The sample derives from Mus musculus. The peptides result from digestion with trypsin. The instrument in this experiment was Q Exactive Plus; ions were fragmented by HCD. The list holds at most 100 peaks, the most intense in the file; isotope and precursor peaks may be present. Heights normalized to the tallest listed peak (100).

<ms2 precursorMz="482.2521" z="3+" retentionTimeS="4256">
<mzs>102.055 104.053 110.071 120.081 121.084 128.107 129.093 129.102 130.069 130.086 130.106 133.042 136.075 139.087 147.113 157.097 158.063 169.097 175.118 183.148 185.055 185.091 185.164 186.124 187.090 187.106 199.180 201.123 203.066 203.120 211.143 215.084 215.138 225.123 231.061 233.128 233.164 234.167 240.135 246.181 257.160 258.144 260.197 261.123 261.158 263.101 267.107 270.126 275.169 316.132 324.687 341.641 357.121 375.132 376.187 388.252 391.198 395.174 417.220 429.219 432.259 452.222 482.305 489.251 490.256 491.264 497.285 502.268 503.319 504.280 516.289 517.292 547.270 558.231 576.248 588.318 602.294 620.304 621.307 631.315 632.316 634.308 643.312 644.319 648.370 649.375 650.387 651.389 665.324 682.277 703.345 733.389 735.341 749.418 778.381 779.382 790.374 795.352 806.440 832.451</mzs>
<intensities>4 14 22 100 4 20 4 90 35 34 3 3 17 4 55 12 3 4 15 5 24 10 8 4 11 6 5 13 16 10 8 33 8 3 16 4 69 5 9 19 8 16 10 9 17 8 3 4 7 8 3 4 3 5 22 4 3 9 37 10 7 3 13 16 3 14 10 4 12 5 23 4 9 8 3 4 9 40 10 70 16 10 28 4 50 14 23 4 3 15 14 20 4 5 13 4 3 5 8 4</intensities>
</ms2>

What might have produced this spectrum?
* GKEHDDIFDKLK - 99%

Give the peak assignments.
* 102.055 = E immonium
* 110.071 = H immonium
* 120.081 = F immonium
* 121.084 = F immonium isotope
* 129.102 = y1-H2O
* 130.086 = y1-NH3
* 130.106 = y1-H2O isotope
* 147.113 = y1
* 169.097 = b2-NH3
* 186.124 = b2
* 260.197 = y2
* 341.641 = b6++
* 376.187 = internal DIF
* 391.198 = internal FDK
* 452.222 = b4
* 503.319 = y4
* 504.280 = internal IFDK
* 650.387 = y5
* 651.389 = y5 isotope
* 682.277 = b6

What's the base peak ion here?
m/z: 120.081 | Ion: F immonium | Description: the immonium ion of phenylalanine

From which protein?
Dynamin-like GTPase OPA1, mitochondrial (Opa1, P58281), residues 690 to 701; number of other genes with the same peptide: 1.

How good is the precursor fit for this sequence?
The calculated m/z equals 482.2525; accordingly, the error equals -0.9 ppm.